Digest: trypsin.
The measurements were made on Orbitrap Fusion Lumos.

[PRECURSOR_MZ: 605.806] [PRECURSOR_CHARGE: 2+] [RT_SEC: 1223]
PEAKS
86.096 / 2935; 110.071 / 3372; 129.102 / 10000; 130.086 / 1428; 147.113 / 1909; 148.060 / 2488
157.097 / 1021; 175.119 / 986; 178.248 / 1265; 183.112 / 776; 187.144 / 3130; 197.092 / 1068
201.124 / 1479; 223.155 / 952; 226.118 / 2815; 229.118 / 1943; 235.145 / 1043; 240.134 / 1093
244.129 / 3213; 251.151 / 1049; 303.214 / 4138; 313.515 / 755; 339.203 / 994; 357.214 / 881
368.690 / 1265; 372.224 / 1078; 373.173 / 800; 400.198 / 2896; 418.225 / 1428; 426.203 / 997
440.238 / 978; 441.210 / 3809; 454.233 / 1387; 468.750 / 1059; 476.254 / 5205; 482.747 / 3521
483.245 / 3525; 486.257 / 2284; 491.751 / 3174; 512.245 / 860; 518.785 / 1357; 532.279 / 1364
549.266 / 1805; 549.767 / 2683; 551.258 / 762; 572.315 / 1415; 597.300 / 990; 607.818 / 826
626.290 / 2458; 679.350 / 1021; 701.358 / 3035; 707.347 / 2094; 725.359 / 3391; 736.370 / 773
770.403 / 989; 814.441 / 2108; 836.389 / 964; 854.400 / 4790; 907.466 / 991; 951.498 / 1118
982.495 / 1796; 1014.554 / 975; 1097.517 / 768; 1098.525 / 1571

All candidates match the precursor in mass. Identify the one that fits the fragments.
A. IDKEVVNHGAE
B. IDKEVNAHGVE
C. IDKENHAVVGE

(B)
How many b and y ions match? 12 for A, 18 for B and 13 for C.

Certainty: confident
Peak annotations: imm. L/I at 86.096, imm. H at 110.071, internal GV-CO at 129.102, y_1 at 148.060, internal GV at 157.097, a_2 at 201.124, b_2 at 229.118, internal DK at 244.129, b_3-H2O at 339.203, b_3 at 357.214, internal DKE at 373.173, y_4 at 441.210, b_8++ at 454.233, b_9++ at 482.747, b_9++ iso1 at 483.245, b_4 at 486.257, y_9++ at 491.751, y_5 at 512.245, b_10++ at 532.279, y_10++ at 549.266, prec-NH3++ at 597.300, y_6 at 626.290, y_7-H2O at 707.347, y_7 at 725.359, b_7 at 770.403, y_8-H2O at 836.389, y_8 at 854.400, b_8 at 907.466, y_9 at 982.495, y_10 at 1097.517